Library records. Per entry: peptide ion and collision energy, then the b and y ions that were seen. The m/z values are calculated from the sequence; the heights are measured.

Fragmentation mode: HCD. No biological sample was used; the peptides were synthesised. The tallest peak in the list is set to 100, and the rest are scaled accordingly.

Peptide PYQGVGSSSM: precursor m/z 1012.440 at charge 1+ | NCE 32
237.090	6	y2
261.123	64	b2
324.122	7	y3
389.182	97	b3
446.203	100	b4
468.176	7	y5
545.272	34	b5
567.244	11	y6
602.293	10	b6
624.266	19	y7
752.324	16	y8
776.357	6	b8

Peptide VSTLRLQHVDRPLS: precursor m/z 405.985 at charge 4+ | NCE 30
106.050	6	y1
110.071	26	Imm-H
187.108	3	b2
316.187	2	y3
412.225	13	y7^2+
445.261	2	y11^3+
468.275	4	b8^2+
472.288	9	y4
478.944	23	y12^3+
507.955	100	y13^3+
587.315	37	y5
610.847	6	y10^2+
667.389	23	y11^2+
686.383	34	y6
717.912	6	y12^2+
823.442	8	y7

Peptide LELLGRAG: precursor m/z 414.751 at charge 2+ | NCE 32
147.076	1	y2
237.145	1	y5^2+
243.134	43	b2
303.178	2	y3
356.218	4	b3
360.199	36	y4
473.283	50	y5
586.367	100	y6
715.410	36	y7